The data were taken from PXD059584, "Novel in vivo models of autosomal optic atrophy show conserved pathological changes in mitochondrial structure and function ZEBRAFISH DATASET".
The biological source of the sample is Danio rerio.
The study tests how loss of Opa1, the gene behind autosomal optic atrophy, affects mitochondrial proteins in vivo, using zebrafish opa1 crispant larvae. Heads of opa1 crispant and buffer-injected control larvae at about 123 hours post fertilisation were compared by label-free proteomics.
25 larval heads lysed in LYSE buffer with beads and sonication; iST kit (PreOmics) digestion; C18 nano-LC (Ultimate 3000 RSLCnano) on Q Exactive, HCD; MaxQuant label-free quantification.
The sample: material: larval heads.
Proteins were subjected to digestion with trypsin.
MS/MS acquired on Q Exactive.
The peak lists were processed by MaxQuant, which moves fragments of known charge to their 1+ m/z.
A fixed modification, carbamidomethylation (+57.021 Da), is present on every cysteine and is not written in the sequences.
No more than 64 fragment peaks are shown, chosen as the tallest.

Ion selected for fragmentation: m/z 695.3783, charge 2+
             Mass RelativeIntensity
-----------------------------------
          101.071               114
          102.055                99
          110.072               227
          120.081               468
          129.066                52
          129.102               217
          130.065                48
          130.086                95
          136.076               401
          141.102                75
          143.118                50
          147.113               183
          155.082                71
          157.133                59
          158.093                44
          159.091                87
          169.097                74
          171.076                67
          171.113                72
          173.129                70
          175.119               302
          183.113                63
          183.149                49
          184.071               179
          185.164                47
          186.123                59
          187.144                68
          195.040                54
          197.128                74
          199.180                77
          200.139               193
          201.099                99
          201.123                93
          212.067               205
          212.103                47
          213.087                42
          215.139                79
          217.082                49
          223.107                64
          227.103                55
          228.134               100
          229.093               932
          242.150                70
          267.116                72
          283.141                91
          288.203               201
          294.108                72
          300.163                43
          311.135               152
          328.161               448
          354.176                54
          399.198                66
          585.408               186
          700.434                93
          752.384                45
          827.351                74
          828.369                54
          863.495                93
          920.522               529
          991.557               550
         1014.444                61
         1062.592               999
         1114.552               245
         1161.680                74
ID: NNVAAGYDIALLR, probability 99%
Modified residues: none
Chemical formula: C61H100N18O19
Precursor mass error: +0.6 ppm
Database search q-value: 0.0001
Protein's organism: Danio rerio
Measured neutral mass: 1388.742 Da
Order not shown by the fragments: I9-L11
Fragment ions: int AG-CO = 101.07 | int AG = 129.07 | immonium Y = 136.08 | int VA-CO = 143.12 | y1-NH3 = 158.09 | int VA = 171.11 | y1 = 175.12 | a2 = 201.10 | b2-NH3 = 212.07 | b2 = 229.09 | int VAA = 242.15 | y2 = 288.20 | a3 = 300.16 | b3-NH3 = 311.14 | b3 = 328.16 | b4 = 399.20 | y5 = 585.41 | y6 = 700.43 | y7 = 863.50 | y8 = 920.52 | y9 = 991.56 | y10 = 1062.59